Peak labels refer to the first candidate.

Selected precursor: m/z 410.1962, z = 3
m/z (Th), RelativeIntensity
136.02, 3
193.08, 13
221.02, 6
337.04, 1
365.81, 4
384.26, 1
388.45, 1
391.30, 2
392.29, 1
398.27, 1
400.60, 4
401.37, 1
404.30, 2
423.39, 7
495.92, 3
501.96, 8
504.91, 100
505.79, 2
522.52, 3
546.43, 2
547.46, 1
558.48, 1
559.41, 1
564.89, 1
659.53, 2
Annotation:
imm. Y	136.02
a2	193.08
b2	221.02
y6++	365.81
y7++	423.39
y8-H2O++	495.92
y8++	504.91
Potential peptides:
* GYYDGLTFHR (90%)
Modifications: none; Chemical formula: C57H77N15O16; Monoisotopic mass: 1227.5673 Da; Precursor error: -0.4 ppm; Bond coverage: 3 of 9; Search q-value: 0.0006; Order taken from the database: G1-Y2, G5-R10

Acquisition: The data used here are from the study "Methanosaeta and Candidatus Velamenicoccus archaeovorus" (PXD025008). Experimental condition: run type: fraction series; organism: Methanosaeta and Candidatus Velamenicoccus archaeovorus (enrichment culture); material: cells; medium: methanogenic medium with limonene as carbon source; fraction: gel slice 10. The proteins underwent trypsin digestion. Spectra were acquired by CID fragmentation; the instrument was LTQ Orbitrap Velos. Expect fragment mass errors of up to 0.5 m/z.